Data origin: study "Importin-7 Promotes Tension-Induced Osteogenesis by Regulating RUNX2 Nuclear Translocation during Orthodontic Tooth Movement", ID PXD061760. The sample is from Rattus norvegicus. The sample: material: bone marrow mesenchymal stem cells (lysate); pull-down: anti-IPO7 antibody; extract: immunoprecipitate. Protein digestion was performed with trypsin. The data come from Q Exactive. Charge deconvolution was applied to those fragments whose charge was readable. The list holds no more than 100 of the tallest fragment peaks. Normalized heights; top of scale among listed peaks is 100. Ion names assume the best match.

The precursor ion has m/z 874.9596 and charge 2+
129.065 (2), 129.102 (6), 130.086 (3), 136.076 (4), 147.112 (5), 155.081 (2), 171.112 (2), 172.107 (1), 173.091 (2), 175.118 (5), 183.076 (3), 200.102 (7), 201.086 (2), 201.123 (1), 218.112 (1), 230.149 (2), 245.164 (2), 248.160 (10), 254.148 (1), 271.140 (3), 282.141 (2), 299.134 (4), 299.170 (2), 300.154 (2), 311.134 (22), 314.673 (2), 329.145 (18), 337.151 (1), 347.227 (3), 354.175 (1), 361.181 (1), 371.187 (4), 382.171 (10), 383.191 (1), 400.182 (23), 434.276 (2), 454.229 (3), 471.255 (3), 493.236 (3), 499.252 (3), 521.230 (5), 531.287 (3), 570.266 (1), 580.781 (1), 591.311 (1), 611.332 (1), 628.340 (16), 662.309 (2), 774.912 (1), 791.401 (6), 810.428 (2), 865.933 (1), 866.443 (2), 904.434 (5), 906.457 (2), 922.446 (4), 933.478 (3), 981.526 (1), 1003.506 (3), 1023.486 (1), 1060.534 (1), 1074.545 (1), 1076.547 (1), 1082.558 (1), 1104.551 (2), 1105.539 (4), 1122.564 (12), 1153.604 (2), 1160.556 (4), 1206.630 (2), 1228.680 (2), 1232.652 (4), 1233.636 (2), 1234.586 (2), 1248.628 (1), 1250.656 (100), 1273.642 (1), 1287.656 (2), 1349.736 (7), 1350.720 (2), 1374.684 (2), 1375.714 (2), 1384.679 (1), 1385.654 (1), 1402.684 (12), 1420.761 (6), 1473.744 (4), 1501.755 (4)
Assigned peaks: 129.102 y1-H2O, 130.086 y1-NH3, 147.112 y1, 171.112 AV internal, 172.107 AQ-CO internal, 173.091 a2, 183.076 b2-H2O, 200.102 AQ internal, 201.086 b2, 201.123 VT internal, 230.149 y2-H2O, 248.160 y2, 271.140 AQA internal, 299.170 QAV internal, 311.134 b3-H2O, 329.145 b3, 347.227 y3, 382.171 b4-H2O, 400.182 b4, 471.255 a5, 499.252 b5, 662.309 PATLQE(+21.98) internal, 774.912 y14²⁺, 810.428 y15²⁺, 866.443 precursor-NH3²⁺, 981.526 y8, 1082.558 y9, 1153.604 y10, 1160.556 b11, 1232.652 y11-H2O, 1233.636 y11-NH3, 1250.656 y11, 1273.642 b12, 1349.736 y12, 1374.684 a13, 1384.679 b13-H2O, 1385.654 b13-NH3, 1402.684 b13, 1420.761 y13, 1473.744 a14, 1501.755 b14
Interpretation: EAQAVPATLQELEVTK with a sodium ion in place of a proton (+21.982 Da); the site is not settled
ID confidence: fairly high